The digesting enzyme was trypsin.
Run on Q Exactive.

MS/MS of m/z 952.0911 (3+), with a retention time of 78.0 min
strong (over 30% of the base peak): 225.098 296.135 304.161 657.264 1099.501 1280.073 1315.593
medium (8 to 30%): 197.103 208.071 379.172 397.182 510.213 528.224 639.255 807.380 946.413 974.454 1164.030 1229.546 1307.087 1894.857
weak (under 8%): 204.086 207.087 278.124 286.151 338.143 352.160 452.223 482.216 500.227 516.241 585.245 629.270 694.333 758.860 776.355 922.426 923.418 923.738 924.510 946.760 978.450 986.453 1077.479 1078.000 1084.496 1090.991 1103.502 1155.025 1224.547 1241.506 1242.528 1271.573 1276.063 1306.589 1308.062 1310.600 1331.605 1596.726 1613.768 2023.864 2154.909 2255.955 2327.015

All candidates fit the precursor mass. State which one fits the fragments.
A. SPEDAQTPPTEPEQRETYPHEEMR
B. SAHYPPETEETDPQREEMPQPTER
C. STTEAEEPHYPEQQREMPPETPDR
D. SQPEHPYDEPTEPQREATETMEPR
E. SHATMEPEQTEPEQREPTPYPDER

Choice E (SHATMEPEQTEPEQREPTPYPDER).

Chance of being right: 0.99
Peak identities:
197.103 a2
207.087 b2-H2O
225.098 b2
278.124 b3-H2O
286.151 y2-H2O
296.135 b3
304.161 y2
379.172 b4-H2O
397.182 b4
500.227 a5
510.213 b5-H2O
516.241 y4
528.224 b5
629.270 a6
639.255 b6-H2O
657.264 b6
694.333 y11++
758.860 y12++
776.355 y6
807.380 y13++
922.426 y15++
946.413 prec-NH3+++
974.454 y8
986.453 y16++
1090.991 y18-NH3++
1099.501 y18++
1103.502 y9
1155.025 y19-H2O++
1164.030 y19++
1229.546 y20++
1241.506 b11
1276.063 b22++
1280.073 y21++
1306.589 y22-H2O++
1307.087 y22-NH3++
1315.593 y22++
1596.726 y13-NH3
1613.768 y13
2327.015 y19